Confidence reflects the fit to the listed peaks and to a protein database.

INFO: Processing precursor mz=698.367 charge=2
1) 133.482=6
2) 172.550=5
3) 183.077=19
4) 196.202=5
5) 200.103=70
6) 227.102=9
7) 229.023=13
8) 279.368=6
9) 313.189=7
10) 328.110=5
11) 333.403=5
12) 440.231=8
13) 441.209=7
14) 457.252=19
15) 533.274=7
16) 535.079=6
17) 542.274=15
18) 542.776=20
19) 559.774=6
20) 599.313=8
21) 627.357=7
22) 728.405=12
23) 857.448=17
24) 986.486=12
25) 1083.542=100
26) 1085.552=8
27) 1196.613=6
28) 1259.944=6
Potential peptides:
1) AQIPEETGLPQGR: 99%
Molecular formula: C59H98N18O21
Calculated mass: 1394.7154 Da
Explained intensity: 71%
Backbone bonds with an ion: 7 of 12
Protein's organism: Homo sapiens
Residues whose order the peaks leave open: A1-Q2, G8-L9, P10-R13
Assignments:
| m/z | ion |
|---|---|
| 183.077 | b2-NH3 |
| 200.103 | b2 |
| 227.102 | int(PE) |
| 313.189 | b3 |
| 457.252 | y4 |
| 533.274 | y10-H2O++ |
| 542.274 | y10++ |
| 627.357 | y6 |
| 728.405 | y7 |
| 857.448 | y8 |
| 986.486 | y9 |
| 1083.542 | y10 |

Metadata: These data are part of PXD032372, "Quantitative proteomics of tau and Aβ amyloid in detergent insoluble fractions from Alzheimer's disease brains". Species: Homo sapiens. Conditions of this sample: material: frontal cortex; clinical group: Alzheimer's disease. The digesting enzyme was trypsin. The measurements used Orbitrap Eclipse as the mass spectrometer and HCD for fragmentation.